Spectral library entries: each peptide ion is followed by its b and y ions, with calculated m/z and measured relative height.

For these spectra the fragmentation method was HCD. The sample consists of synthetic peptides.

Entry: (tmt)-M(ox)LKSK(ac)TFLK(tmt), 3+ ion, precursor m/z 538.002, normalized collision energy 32
309.696 190 b(3)^2
318.718 30 y(3)^2
376.276 989 y(1)
438.265 120 b(5)^2
488.789 170 b(6)^2
489.360 929 y(2)
561.858 50 y(7)^2
618.385 180 b(3)
636.428 799 y(3)
705.417 80 b(4)
737.476 999 y(4)
875.522 50 b(5)
907.581 50 y(5)
994.613 90 y(6)

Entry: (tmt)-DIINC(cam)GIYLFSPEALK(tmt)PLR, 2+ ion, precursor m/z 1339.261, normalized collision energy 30
175.119 210 y(1)
345.197 609 b(1)
385.256 749 y(3)
458.281 829 b(2)
571.365 939 b(3)
685.408 589 b(4)
742.514 250 y(4)
831.993 70 y(12)^2
845.439 380 b(5)
855.598 100 y(5)
902.460 430 b(6)
917.045 40 y(14)^2
926.635 470 y(6)
997.061 120 y(15)^2
1015.544 999 b(7)
1054.082 240 y(16)^2
1110.624 140 y(17)^2
1147.137 210 b(16)^2
1152.730 759 y(8)
1167.166 639 y(18)^2
1178.608 709 b(8)
1239.762 869 y(9)
1252.205 180 b(18)^2
1291.692 669 b(9)
1386.831 699 y(10)
1438.760 480 b(10)
1499.915 400 y(11)
1525.792 250 b(11)
1662.978 529 y(12)
1751.888 90 b(13)
1776.062 50 y(13)
1833.084 180 y(14)
1993.114 70 y(15)

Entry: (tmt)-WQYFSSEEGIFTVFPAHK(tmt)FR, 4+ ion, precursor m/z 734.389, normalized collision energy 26
492.801 90 y(6)^2
493.621 40 y(10)^3
544.308 60 b(2)
566.335 150 y(7)^2
615.869 210 y(8)^2
666.393 410 y(9)^2
707.371 140 b(3)
739.927 999 y(10)^2
796.469 90 y(11)^2
824.980 370 y(12)^2
854.440 130 b(4)
889.501 160 y(13)^2
941.472 100 b(5)
954.022 30 y(14)^2
997.539 20 y(15)^2
1028.504 40 b(6)
1041.055 40 y(16)^2
1157.547 40 b(7)
1343.611 80 b(9)

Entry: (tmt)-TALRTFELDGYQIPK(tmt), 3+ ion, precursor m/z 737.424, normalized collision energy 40
237.168 60 y(2)^2
331.218 60 b(1)
336.224 20 b(4)^2
376.276 320 y(1)
386.748 10 b(5)^2
402.255 50 b(2)
460.282 20 b(6)^2
473.328 999 y(2)
515.339 50 b(3)
524.803 120 b(7)^2
525.295 40 y(7)^2
581.345 30 b(8)^2
586.413 80 y(3)
638.859 350 b(9)^2
667.369 150 b(10)^2
671.440 20 b(4)
714.471 30 y(4)
748.901 110 b(11)^2
812.930 170 b(12)^2
869.472 10 b(13)^2
919.556 10 b(6)
934.556 50 y(6)
940.528 10 y(14)^2
1048.599 60 b(7)
1049.583 40 y(7)
1161.683 20 b(8)
1162.667 10 y(8)
1276.710 130 b(9)
1333.731 60 b(10)
1496.795 40 b(11)
1624.853 40 b(12)

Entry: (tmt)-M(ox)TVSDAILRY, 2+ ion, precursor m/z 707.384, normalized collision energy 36
182.081 20 y(1)
338.182 60 y(2)
377.206 60 b(1)
451.266 40 y(3)
478.253 40 b(2)
564.350 30 y(4)
577.322 40 b(3)
616.847 50 b(9)^2
635.388 999 y(5)
664.354 20 b(4)
750.414 70 y(6)
779.381 140 b(5)
837.446 110 y(7)
850.418 170 b(6)
936.515 490 y(8)
963.502 60 b(7)
1037.563 230 y(9)
1076.586 20 b(8)

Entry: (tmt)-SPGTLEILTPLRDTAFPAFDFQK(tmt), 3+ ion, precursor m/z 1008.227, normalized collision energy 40
317.202 999 b(1)
376.276 779 y(1)
471.276 110 b(3)
504.334 250 y(2)
572.324 280 b(4)
651.403 859 y(3)
685.408 180 b(5)
766.430 260 y(4)
811.969 90 b(13)^2
814.451 709 b(6)
898.012 60 b(15)^2
913.498 140 y(5)
927.535 360 b(7)
941.507 100 y(14)^2
971.546 70 b(16)^2
984.535 100 y(6)
1040.619 260 b(8)
1055.591 70 b(18)^2
1081.588 579 y(7)
1105.115 90 y(17)^2
1141.667 160 b(9)
1186.639 200 b(20)^2
1228.656 100 y(8)
1353.739 100 y(22)^2

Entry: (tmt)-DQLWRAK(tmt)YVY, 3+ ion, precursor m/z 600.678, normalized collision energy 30
182.081 148 y(1)
345.197 891 b(1)
464.764 311 b(5)^2
473.256 189 b(2)
514.808 54 y(6)^2
586.340 675 b(3)
607.848 135 y(7)^2
664.390 94 y(8)^2
728.419 999 y(9)^2
772.419 81 b(4)
801.471 121 y(4)

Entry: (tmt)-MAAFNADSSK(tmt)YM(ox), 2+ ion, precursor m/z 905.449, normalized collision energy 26
361.211 500 b(1)
432.248 500 b(2)
503.285 500 b(3)
650.353 250 b(4)
741.395 500 b(10)^2
822.926 999 b(11)^2
860.439 749 y(5)
950.460 749 b(7)

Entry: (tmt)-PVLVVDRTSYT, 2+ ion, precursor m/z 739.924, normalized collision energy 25
283.129 150 y(2)
426.291 350 b(2)
504.824 250 b(7)^2
539.375 300 b(3)
555.348 100 b(8)^2
598.864 180 b(9)^2
627.310 759 y(5)
638.444 260 b(4)
680.395 999 b(10)^2
737.512 160 b(5)
742.337 60 y(6)
841.405 150 y(7)
852.539 460 b(6)
940.473 180 y(8)
1053.557 160 y(9)

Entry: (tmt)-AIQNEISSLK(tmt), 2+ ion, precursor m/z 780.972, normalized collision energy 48
301.207 999 b(1)
376.276 240 y(1)
414.291 330 b(2)
489.360 70 y(2)
542.350 190 b(3)
576.392 50 y(3)
656.393 130 b(4)
663.424 70 y(4)
776.508 20 y(5)
785.435 120 b(5)
898.520 10 b(6)

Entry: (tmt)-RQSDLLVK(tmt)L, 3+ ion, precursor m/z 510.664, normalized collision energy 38
132.102 20 y(1)
193.639 20 b(1)^2
257.669 20 b(2)^2
301.185 30 b(3)^2
358.698 999 b(4)^2
386.271 70 b(1)
415.240 140 b(5)^2
471.782 170 b(6)^2
489.360 350 y(2)
521.316 60 b(7)^2
588.428 210 y(3)
701.512 70 y(4)
716.389 70 b(4)
814.596 70 y(5)
829.473 40 b(5)
942.557 40 b(6)
1041.625 20 b(7)

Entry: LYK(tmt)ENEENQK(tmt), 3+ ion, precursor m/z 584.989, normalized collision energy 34
277.155 120 b(2)
309.692 110 y(3)^2
376.276 919 y(1)
503.774 130 b(6)^2
504.334 509 y(2)
618.377 999 y(3)
634.413 170 b(3)
738.907 390 y(8)^2
747.420 579 y(4)
763.455 180 b(4)
820.438 170 y(9)^2
876.462 130 y(5)
1006.541 160 b(6)

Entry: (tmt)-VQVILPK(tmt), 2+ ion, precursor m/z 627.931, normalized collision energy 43
329.239 340 b(1)
376.276 250 y(1)
457.297 539 b(2)
473.328 999 y(2)
556.366 450 b(3)
586.413 170 y(3)
669.450 410 b(4)
699.497 60 y(4)
782.534 180 b(5)
798.565 20 y(5)
926.624 20 y(6)

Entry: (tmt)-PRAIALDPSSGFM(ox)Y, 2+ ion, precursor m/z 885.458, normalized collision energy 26
182.081 10 y(1)
329.117 280 y(2)
476.185 60 y(3)
483.324 20 b(2)
483.800 470 b(7)^2
532.327 20 b(8)^2
533.206 30 y(4)
554.361 20 b(3)
575.843 30 b(9)^2
619.359 30 b(10)^2
620.238 60 y(5)
647.869 160 b(11)^2
667.445 60 b(4)
707.271 10 y(6)
721.404 250 b(12)^2
738.482 40 b(5)
794.921 270 b(13)^2
804.323 629 y(7)
851.566 110 b(6)
919.350 30 y(8)
966.593 999 b(7)
1150.678 40 b(9)
1237.710 30 b(10)
1294.732 30 b(11)
1441.800 30 b(12)